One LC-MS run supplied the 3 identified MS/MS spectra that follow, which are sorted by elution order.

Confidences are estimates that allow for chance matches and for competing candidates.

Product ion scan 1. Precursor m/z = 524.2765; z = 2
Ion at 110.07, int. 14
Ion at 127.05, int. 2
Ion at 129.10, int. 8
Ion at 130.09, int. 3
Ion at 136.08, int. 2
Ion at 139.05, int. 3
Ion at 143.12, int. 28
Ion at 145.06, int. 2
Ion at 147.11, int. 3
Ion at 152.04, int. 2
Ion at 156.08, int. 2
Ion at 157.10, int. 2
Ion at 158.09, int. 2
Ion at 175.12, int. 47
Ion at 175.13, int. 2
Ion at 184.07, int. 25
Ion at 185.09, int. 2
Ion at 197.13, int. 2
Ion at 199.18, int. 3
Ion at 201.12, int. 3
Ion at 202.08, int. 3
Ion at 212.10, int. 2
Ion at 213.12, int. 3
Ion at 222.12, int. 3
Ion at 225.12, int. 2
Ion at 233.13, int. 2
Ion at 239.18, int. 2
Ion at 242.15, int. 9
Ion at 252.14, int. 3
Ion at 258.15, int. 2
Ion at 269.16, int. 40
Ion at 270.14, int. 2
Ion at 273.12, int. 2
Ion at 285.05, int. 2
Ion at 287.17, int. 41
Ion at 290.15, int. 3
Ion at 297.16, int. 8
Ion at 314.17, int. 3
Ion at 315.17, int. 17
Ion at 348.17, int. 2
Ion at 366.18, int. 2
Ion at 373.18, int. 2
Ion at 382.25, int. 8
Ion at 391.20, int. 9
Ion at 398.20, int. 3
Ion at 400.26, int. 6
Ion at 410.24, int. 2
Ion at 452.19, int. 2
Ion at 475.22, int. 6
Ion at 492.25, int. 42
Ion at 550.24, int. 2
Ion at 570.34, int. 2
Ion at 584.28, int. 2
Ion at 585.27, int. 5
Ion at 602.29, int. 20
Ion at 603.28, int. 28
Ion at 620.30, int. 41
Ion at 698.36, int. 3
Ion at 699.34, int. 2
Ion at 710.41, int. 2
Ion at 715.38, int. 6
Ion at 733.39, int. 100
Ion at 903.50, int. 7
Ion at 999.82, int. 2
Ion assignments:
| m/z | ion |
|---|---|
| 127.05 | b2-H2O |
| 145.06 | b2 |
| 158.09 | y1-NH3 |
| 175.12 | y1 |
| 184.07 | b3-H2O |
| 202.08 | b3 |
| 242.15 | int IQ |
| 258.15 | int SGI |
| 273.12 | y2-NH3 |
| 287.17 | a4 |
| 290.15 | y2 |
| 297.16 | b4-H2O |
| 315.17 | b4 |
| 373.18 | y3-H2O |
| 391.20 | y3 |
| 410.24 | b5-H2O |
| 475.22 | y4-NH3 |
| 492.25 | y4 |
| 602.29 | y5-H2O |
| 603.28 | y5-NH3 |
| 620.30 | y5 |
| 715.38 | y6-H2O |
| 733.39 | y6 |
| 903.50 | y8 |
Candidate: GSGIIQTTN(deam)R
ID confidence: 99%
Elemental formula: C42H74N14O17
Mass error: +2.7 ppm

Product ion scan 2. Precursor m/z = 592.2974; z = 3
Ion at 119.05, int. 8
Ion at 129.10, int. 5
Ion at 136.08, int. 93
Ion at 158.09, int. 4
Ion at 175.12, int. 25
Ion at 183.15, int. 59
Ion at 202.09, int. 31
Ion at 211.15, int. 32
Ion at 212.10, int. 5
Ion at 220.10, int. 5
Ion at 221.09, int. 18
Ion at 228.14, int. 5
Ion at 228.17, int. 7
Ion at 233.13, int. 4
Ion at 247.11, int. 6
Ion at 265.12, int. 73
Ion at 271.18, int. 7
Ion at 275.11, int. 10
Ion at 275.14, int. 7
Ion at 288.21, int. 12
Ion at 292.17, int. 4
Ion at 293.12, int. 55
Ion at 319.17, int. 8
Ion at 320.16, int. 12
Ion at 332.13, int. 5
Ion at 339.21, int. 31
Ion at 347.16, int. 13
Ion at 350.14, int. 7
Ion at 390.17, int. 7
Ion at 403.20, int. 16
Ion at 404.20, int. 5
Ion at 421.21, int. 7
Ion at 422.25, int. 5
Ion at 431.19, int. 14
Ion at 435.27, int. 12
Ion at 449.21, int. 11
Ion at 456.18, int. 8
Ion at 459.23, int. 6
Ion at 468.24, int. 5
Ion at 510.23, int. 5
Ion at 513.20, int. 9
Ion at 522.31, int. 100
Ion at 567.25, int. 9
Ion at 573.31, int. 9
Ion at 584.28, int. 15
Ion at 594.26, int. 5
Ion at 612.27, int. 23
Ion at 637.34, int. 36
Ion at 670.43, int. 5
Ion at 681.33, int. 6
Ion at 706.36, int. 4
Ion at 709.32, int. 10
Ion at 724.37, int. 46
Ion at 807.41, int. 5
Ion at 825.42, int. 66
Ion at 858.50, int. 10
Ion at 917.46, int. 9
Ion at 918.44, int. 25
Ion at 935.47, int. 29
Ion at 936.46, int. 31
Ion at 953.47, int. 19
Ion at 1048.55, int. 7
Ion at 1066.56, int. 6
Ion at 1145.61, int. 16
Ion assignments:
| m/z | ion |
|---|---|
| 136.08 | immonium Y |
| 158.09 | y1-NH3 |
| 175.12 | y1 |
| 183.15 | int PL-CO |
| 211.15 | int PL |
| 221.09 | int YG |
| 265.12 | a2 |
| 271.18 | y2-NH3 |
| 275.11 | b2-H2O |
| 288.21 | y2 |
| 293.12 | b2 |
| 319.17 | y5++ |
| 320.16 | int YGV |
| 332.13 | int EYG-H2O |
| 339.21 | int PLQ |
| 350.14 | int EYG |
| 435.27 | y3 |
| 449.21 | int EYGV |
| 456.18 | b3 |
| 468.24 | y8-H2O++ |
| 513.20 | b4 |
| 522.31 | y4 |
| 573.31 | y10-H2O++ |
| 584.28 | a5 |
| 594.26 | b5-H2O |
| 612.27 | b5 |
| 637.34 | y5 |
| 681.33 | a6 |
| 706.36 | y6-H2O |
| 709.32 | b6 |
| 724.37 | y6 |
| 807.41 | y7-H2O |
| 825.42 | y7 |
| 935.47 | y8-H2O |
| 936.46 | y8-NH3 |
| 953.47 | y8 |
| 1048.55 | y9-H2O |
| 1066.56 | y9 |
| 1145.61 | y10-H2O |
Candidate: YEYGVPLQTSDSFLR
ID confidence: 99%
Elemental formula: C81H119N19O26
Mass error: +7.3 ppm

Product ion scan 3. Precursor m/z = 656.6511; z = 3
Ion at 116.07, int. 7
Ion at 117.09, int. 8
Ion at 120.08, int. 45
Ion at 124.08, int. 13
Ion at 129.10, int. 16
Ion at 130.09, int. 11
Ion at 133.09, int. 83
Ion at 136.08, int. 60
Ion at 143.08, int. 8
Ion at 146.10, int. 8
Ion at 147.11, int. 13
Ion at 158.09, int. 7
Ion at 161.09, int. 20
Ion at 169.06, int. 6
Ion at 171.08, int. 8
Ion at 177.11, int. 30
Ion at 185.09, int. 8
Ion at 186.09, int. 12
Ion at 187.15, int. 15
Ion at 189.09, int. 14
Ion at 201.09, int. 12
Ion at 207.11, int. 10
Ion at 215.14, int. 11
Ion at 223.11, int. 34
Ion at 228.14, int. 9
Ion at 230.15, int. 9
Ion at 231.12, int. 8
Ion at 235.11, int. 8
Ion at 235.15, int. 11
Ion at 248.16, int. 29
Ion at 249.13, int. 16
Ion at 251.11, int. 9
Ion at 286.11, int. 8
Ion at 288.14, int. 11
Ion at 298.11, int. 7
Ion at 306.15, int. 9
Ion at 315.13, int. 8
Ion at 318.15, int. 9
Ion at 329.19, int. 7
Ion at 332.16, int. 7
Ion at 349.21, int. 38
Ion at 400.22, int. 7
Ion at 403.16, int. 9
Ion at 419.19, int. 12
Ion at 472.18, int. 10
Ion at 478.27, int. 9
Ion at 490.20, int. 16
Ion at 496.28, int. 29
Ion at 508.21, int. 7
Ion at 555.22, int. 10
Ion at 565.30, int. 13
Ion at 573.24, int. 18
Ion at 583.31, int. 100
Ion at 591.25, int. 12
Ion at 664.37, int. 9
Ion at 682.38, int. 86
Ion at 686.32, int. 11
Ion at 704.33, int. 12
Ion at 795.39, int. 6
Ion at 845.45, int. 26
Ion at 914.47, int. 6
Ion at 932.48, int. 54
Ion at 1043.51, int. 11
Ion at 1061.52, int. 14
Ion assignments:
| m/z | ion |
|---|---|
| 116.07 | y2-NH3++ |
| 120.08 | immonium F |
| 129.10 | y1-H2O |
| 130.09 | y1-NH3 |
| 136.08 | immonium Y |
| 147.11 | y1 |
| 158.09 | int NA-CO |
| 161.09 | a2 |
| 171.08 | b2-H2O |
| 186.09 | int NA |
| 187.15 | int TL-CO |
| 189.09 | b2 |
| 201.09 | int AE |
| 207.11 | int SF-CO |
| 215.14 | int TL |
| 223.11 | int SY-CO |
| 228.14 | int LN |
| 230.15 | y2-H2O |
| 231.12 | int FT-H2O |
| 235.11 | int SF |
| 248.16 | y2 |
| 249.13 | int FT |
| 251.11 | int SY |
| 286.11 | b3-H2O |
| 288.14 | int GFT-H2O |
| 306.15 | int GFT |
| 315.13 | int NAE |
| 329.19 | int TLN |
| 349.21 | y3 |
| 400.22 | int TLNA |
| 478.27 | y4-H2O |
| 490.20 | b5-H2O |
| 496.28 | y4 |
| 508.21 | b5 |
| 565.30 | y5-H2O |
| 583.31 | y5 |
| 591.25 | b6-H2O |
| 664.37 | y6-H2O |
| 682.38 | y6 |
| 704.33 | b7-H2O |
| 845.45 | y7 |
| 914.47 | y8-H2O |
| 932.48 | y8 |
| 1043.51 | y9-H2O |
| 1061.52 | y9 |
Candidate: TSDGFTLNAESYVSFTTK
ID confidence: 99%
Elemental formula: C87H130N20O32
Mass error: +7.9 ppm

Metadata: This sample is of Homo sapiens origin. Proteins were digested with trypsin. Fragmentation type: HCD.